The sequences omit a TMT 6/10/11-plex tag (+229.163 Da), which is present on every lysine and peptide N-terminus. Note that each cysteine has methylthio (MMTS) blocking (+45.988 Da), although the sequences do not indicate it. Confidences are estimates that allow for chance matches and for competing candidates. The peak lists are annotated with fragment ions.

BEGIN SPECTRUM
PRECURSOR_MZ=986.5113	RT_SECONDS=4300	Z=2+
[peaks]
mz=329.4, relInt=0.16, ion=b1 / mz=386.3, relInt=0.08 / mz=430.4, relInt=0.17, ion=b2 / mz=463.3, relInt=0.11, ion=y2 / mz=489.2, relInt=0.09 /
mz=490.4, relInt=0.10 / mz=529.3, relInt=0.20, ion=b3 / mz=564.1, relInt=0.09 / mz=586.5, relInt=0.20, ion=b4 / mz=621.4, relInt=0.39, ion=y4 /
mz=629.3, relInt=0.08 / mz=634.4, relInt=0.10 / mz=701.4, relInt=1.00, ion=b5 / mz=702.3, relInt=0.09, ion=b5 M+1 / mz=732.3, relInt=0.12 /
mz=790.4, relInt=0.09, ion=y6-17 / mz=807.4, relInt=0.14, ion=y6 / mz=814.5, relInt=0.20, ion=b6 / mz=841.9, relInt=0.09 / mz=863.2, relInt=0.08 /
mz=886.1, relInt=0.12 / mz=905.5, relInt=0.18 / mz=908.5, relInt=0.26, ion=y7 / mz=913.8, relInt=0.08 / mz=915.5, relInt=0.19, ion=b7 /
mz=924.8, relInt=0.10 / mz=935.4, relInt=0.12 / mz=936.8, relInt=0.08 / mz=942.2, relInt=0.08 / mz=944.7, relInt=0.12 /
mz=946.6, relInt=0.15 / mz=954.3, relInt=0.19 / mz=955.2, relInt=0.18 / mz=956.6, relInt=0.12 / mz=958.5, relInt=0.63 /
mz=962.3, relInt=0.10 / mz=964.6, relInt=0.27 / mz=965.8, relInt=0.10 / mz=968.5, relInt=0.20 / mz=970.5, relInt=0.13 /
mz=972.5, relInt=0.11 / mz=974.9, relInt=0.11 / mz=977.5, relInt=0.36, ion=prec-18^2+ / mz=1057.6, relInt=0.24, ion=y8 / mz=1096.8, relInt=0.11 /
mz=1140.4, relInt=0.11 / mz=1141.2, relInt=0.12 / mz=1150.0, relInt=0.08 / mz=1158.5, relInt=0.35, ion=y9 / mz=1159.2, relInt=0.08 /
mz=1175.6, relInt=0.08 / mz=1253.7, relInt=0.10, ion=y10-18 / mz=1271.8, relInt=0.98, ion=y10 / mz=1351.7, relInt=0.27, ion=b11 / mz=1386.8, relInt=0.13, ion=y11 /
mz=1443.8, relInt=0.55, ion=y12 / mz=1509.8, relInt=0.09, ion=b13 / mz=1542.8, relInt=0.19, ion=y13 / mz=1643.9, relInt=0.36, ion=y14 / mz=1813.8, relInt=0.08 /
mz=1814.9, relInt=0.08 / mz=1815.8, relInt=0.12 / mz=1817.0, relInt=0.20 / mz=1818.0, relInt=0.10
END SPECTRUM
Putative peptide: VTVGDITCTGEGTSK - secure, 99%
PTMs: only the fixed ones
Backbone bonds with an ion: 11 of 14
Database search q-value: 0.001
Organism: Homo sapiens
Precursor neutral mass: 1971.008 Da
Residues whose order the peaks leave open: G10-E11, G12-T13, S14-K15

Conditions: The sample analysed here came from Homo sapiens. The enzyme used for digestion was trypsin. For these measurements the instrument was Orbitrap Fusion Lumos and fragmentation was done by CID. The fragment scans are low resolution (about ±0.5 m/z).